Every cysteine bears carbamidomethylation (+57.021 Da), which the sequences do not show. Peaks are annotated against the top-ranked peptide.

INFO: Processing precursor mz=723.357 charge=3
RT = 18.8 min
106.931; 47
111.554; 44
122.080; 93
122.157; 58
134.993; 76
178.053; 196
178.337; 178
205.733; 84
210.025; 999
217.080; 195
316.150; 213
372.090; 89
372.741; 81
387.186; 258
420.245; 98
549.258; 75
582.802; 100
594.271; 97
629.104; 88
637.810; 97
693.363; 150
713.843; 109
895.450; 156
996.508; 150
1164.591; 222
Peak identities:
m/z 420.245: y4
m/z 895.450: y9
m/z 996.508: y10
m/z 1164.591: y12
m/z 582.802: y12^2+
m/z 217.080: b2
m/z 316.150: b3
m/z 387.186: b4
Proposed sequence: TDVAIAGAAM[Oxidation]SPATGAM[Oxidation]SIATTK
Match probability: 90%
Modifications: oxidation on M10 and oxidation on M17
Monoisotopic mass: 2167.0501 Da
Explained intensity: 35%
Bond coverage: 7 of 22
Protein: Golgi-associated RAB2 interactor protein 3 (GARIN3, Q8TC56)
Taxon: Homo sapiens
Precursor neutral mass: 2167.049 Da

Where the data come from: Derived from Homo sapiens. The sample: material: sperm; extract: acid-extracted protamines, gel bands of protamine 1 and 2. The proteins underwent trypsin digestion. Instrument of acquisition: Orbitrap Fusion Lumos.